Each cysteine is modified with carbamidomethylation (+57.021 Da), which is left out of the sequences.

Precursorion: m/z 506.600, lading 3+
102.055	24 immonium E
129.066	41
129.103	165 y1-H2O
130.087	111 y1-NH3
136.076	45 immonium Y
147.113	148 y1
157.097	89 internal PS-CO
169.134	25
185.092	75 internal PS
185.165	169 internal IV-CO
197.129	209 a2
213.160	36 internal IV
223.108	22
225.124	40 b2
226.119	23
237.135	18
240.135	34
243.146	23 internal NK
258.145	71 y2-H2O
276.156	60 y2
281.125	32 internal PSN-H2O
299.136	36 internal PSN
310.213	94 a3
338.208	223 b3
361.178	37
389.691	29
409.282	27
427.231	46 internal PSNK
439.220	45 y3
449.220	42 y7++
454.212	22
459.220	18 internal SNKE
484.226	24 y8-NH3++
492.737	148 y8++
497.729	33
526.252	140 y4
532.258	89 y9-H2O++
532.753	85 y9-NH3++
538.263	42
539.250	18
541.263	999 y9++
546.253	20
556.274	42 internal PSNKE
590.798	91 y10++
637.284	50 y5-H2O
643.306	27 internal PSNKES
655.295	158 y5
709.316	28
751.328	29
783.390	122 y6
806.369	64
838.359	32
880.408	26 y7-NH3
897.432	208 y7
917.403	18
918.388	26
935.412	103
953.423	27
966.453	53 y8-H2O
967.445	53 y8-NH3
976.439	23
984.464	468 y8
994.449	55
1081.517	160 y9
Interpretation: [Glu->pyro-Glu]-EIIVPSNKESYEK (almost certain, 99%)
Backbone bonds with an ion: 11 of 12
Measured neutral mass: 1516.778 Da

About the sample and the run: The sample comes from Borreliella burgdorferi. Conditions of this sample: run type: fraction series; strain: B31-5A4; extract: total proteome, high pH reversed-phase fractionation; fraction: fraction 9.